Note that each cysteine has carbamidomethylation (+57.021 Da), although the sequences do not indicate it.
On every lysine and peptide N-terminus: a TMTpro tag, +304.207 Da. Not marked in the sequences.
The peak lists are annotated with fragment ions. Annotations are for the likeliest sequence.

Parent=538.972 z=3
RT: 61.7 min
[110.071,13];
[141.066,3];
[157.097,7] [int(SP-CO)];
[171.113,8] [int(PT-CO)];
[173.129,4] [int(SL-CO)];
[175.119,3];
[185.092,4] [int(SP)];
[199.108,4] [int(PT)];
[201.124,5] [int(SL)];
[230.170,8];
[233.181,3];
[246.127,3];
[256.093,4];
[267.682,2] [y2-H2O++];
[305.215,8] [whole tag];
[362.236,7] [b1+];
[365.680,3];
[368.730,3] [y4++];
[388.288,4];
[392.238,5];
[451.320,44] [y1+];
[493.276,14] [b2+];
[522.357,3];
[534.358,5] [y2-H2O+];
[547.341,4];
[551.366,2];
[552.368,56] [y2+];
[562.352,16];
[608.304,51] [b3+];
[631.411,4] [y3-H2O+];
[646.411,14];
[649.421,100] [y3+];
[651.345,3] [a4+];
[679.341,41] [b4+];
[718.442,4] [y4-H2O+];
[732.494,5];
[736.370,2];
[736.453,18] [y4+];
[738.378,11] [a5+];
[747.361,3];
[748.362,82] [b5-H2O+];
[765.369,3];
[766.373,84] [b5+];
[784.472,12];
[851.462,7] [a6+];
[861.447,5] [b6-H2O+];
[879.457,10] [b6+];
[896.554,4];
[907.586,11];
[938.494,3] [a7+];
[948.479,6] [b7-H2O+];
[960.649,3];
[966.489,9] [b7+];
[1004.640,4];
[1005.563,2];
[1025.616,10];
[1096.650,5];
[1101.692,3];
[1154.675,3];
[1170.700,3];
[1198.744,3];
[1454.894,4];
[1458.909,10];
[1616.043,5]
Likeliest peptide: GMDASLSPTK
Match confidence: 0.99
Modified residues: only the fixed ones | Formula: C57[13C]14H121N13[15N]4O22S | Cleavages seen: 9 of 9 | From protein: Microtubule-actin cross-linking factor 1 (Macf1, D3ZHV2) | Organism: Rattus norvegicus | Observed mass: 1613.894 Da

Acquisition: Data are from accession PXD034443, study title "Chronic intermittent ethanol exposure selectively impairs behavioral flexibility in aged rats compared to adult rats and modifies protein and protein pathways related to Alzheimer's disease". In terms of species, the sample is from Rattus norvegicus. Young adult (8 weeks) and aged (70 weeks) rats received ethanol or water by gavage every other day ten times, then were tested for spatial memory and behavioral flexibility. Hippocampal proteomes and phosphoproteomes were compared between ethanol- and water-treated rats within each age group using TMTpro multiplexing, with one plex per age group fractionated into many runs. Sample details: material: hippocampus; time: young adult (8 weeks old at start); tmt mix: ethanol gavage and water gavage rats; fraction: 4. Protein cleavage by trypsin. For these measurements the instrument was Q Exactive HF.